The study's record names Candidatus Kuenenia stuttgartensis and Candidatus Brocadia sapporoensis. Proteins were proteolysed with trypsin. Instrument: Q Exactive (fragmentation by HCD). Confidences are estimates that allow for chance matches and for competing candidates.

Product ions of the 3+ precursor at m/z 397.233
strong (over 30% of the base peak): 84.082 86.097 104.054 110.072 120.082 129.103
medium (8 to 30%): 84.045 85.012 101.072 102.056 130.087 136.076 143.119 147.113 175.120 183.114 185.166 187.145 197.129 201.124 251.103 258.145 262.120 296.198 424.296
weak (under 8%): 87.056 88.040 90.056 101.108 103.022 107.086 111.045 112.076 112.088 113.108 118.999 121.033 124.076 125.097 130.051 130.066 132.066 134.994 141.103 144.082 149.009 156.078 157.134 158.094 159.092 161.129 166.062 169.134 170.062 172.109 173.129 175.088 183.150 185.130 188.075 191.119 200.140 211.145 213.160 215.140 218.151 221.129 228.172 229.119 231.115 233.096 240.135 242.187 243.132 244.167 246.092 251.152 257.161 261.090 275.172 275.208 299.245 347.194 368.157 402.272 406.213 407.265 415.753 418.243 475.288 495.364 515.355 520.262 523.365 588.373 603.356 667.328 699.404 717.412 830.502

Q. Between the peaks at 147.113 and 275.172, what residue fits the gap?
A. The separation is 128.059, consistent with glutamine (Q) at residue mass 128.059.

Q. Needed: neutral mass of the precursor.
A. 1188.677 Da, which is the difference m/z − 1.00728 multiplied by 3.

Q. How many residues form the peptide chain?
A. Length: 10 residues.

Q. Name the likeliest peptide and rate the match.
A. KVPVVFNMQK (prob. 99%)

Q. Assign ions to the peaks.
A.
| m/z | ion |
|---|---|
| 84.045 | Q-NH3 immonium |
| 84.082 | K-NH3 immonium |
| 87.056 | N immonium |
| 101.072 | Q immonium |
| 101.108 | a1 |
| 104.054 | M immonium |
| 120.082 | F immonium |
| 129.103 | y1-H2O |
| 130.087 | y1-NH3 |
| 147.113 | y1 |
| 211.145 | b2-NH3 |
| 228.172 | b2 |
| 257.161 | y2-H2O |
| 258.145 | y2-NH3 |
| 275.172 | y2 |
| 296.198 | int(VPV) |
| 406.213 | y3 |
| 407.265 | b4-NH3 |
| 424.296 | b4 |
| 495.364 | a5 |
| 520.262 | y4 |
| 523.365 | b5 |
| 667.328 | y5 |

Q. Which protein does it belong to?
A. Similar to NADH:ubiquinone oxidoreductase subunit M (NuoM, Q1PWH2, Kuenenia stuttgartiensis), residues 491 to 500.

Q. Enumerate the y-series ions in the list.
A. y1, y2, y3, y4 and y5.

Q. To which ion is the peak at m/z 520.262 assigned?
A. Ion y4 is the peak at m/z 520.262: the last 4 residues (NMQK), charge 1+.

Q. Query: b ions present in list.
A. b2, b4 and b5.